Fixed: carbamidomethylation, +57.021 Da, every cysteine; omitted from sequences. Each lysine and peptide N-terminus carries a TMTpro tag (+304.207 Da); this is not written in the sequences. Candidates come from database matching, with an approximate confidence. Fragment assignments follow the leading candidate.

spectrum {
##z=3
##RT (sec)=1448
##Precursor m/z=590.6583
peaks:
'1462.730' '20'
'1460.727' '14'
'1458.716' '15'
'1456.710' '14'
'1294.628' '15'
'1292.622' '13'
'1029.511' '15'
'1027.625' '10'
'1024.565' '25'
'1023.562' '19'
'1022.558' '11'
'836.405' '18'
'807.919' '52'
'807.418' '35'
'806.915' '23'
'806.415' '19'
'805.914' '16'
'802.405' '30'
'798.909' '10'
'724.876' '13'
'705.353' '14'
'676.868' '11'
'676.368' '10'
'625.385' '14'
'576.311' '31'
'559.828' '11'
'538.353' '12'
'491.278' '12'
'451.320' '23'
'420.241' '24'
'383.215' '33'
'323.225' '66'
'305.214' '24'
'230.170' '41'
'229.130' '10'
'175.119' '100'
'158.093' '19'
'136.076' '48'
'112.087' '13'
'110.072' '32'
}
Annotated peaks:
y1	175.119
imm(Y)	136.076
y6	576.311
y8	802.405
intact tag	305.214
y1-NH3	158.093
y7	705.353
imm(R-NH3)	112.087
y13-NH3	1292.622
b10²⁺	676.868
y2-NH3	229.130
Peptide: RVSYGTPESATAAR
Confidence: 90%
Chemical formula: C69[13C]7H125N21[15N]2O25; Theoretical neutral mass: 1768.9393 Da; Precursor mass error: +7.8 ppm; Explained intensity: 33%; Bond coverage: 5 of 13; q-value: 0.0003; Neutral mass: 1768.953 Da

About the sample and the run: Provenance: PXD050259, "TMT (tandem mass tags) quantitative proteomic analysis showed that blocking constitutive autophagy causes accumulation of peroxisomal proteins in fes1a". The biological source of the sample is Arabidopsis thaliana. Sample conditions: material: seedlings; medium: MS solid medium. The protein sample was treated with trypsin for digestion. Acquisition: HCD on Q Exactive HF.